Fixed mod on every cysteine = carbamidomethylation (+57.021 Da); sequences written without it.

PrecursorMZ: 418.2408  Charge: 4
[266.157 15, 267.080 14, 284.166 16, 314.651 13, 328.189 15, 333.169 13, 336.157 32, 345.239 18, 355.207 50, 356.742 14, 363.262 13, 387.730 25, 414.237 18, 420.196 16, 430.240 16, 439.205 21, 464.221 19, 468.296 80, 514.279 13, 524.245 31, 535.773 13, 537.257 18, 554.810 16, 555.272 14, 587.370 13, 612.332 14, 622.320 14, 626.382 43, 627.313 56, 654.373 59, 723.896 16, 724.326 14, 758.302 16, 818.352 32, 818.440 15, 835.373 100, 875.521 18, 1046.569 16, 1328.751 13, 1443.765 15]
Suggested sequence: ILDKVGINYWLAHK (90%)
Theoretical neutral mass: 1668.9352 Da; Bond coverage: 6 of 13; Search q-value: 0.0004; Species: Bos taurus; Measured neutral mass: 1668.934 Da; Stretches of unproven order: K4-G6, I7-Y9, A12-K14
Peaks accounted for:
355.207 → y3+
468.296 → y4+
514.279 → y8-NH3++
626.382 → b6+
654.373 → y5+
1328.751 → y11+
1443.765 → y12+

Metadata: The sample is from Homo sapiens. The study asks how hypoxia promotes glycolysis beyond HIF-1-driven transcription of glycolytic enzymes. Rate-limiting glycolytic enzymes were immunoprecipitated from Caco-2 intestinal epithelial cells kept in normoxia or hypoxia (1% O2), and their interactomes were analysed by mass spectrometry. Conditions of this sample: strain: Caco-2; material: cells. Protease: trypsin. Source instrument: Q Exactive. Where isotope peaks gave a fragment's charge, it was converted to its singly charged m/z.